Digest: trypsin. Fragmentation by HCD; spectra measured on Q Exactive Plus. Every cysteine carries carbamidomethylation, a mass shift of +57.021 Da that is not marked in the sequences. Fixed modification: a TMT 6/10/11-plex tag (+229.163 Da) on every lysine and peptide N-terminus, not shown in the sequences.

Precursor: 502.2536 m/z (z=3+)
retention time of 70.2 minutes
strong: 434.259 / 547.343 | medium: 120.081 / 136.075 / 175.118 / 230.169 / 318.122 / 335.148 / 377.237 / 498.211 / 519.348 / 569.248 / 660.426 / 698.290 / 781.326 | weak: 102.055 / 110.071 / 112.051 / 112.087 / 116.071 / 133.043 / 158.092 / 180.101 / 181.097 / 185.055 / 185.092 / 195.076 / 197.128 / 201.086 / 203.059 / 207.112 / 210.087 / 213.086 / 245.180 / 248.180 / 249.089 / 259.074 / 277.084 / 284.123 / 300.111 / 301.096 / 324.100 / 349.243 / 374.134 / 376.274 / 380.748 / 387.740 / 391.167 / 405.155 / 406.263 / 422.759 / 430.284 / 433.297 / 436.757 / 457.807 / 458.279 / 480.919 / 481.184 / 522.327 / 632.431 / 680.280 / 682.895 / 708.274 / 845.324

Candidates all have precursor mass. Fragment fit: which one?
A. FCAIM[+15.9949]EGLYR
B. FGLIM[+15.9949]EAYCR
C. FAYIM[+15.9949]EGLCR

Best fit: B

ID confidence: firm
Ion assignments:
m/z 547.34: b3
m/z 434.26: b2
m/z 519.35: a3
m/z 660.43: b4
m/z 136.08: immonium Y
m/z 175.12: y1
m/z 569.25: y4
m/z 698.29: y5
m/z 498.21: y3
m/z 230.17: tag ion
m/z 318.12: y2-NH3
m/z 781.33: y6-CH4SO
m/z 120.08: immonium F
m/z 335.15: y2
m/z 377.24: b1
m/z 680.28: y5-H2O
m/z 133.04: immonium C(cam)
m/z 632.43: a4
m/z 158.09: y1-NH3
m/z 277.08: int. M[+15.9949]E
m/z 259.07: int. M[+15.9949]E-H2O
m/z 481.18: y3-NH3
m/z 349.24: a1
m/z 324.10: int. YC
m/z 102.06: immonium E
m/z 406.26: a2
m/z 845.32: y6
m/z 480.92: precursor-CH4SO³⁺
m/z 112.09: immonium R-NH3
m/z 201.09: int. EA
m/z 249.09: int. M[+15.9949]E-CO